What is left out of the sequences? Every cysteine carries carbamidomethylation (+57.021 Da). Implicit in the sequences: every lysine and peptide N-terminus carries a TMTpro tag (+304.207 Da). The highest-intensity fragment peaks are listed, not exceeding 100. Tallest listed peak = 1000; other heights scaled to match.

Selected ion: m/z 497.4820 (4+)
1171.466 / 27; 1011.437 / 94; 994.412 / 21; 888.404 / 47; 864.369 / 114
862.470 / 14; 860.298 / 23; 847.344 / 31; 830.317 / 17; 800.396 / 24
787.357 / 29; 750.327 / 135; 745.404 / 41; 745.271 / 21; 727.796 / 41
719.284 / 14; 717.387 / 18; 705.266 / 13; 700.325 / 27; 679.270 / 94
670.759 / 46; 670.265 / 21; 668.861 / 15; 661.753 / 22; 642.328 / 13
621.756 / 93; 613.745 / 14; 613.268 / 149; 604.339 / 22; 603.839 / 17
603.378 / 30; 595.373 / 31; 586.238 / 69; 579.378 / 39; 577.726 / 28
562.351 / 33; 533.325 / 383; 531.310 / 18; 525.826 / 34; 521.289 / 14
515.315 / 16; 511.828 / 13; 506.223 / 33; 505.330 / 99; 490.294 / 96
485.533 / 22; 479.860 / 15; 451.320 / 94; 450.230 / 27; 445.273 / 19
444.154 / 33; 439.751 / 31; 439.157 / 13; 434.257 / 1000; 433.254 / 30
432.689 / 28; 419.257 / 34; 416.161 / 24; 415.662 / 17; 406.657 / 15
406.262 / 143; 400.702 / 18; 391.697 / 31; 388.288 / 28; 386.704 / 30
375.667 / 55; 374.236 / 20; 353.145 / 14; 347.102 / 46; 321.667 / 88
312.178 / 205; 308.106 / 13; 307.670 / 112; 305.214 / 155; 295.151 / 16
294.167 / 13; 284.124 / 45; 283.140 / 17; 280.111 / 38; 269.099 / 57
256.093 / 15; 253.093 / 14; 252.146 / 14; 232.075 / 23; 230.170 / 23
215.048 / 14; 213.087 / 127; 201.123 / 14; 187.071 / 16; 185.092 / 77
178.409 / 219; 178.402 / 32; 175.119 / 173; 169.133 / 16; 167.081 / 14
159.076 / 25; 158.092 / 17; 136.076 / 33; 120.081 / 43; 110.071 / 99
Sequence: EVPDACFNHN[Deamidated]GEHR (prob. 0.95)
Modified residues: deamidation on N10
Chemical formula: C77[13C]7H124N24[15N]2O28S
Intensity explained: 70%
Observed mass: 1985.899 Da
Assignments: immonium H at 110.071; immonium F at 120.081; y1-NH3 at 158.092; internal DA-CO at 159.076; y1 at 175.119; internal PD-CO at 185.092; internal DA at 187.071; internal PD at 213.087; internal AC at 232.075; internal HN[Deamidated] at 253.093; internal CF-CO at 280.111; internal PDA at 284.124; y2-H2O at 294.167; y2-NH3 at 295.151; cleaved tag at 305.214; internal CF at 308.106; y2 at 312.178; internal DAC at 347.102; y6^2 at 375.667; a1 at 406.262; y7^2 at 432.689; b1 at 434.257; internal HN[Deamidated]GE at 439.157; internal PDAC at 444.154; y12^3 at 485.533; a2 at 505.330; y8^2 at 506.223; b2-H2O at 515.315; b2 at 533.325; y9-NH3^2 at 577.726; y9^2 at 586.238; y5 at 613.268; y10^2 at 621.756; y11-H2O^2 at 670.265; y11-NH3^2 at 670.759; y11^2 at 679.270; internal PDACFN at 705.266; y12-NH3^2 at 719.284; y12^2 at 727.796; b4 at 745.404; y6 at 750.327; y7-NH3 at 847.344; y7 at 864.369; y8-NH3 at 994.412; y8 at 1011.437; y9 at 1171.466

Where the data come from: The material is from Homo sapiens. Proteins were proteolysed with trypsin. Instrument and fragmentation method: Orbitrap Fusion Lumos, HCD.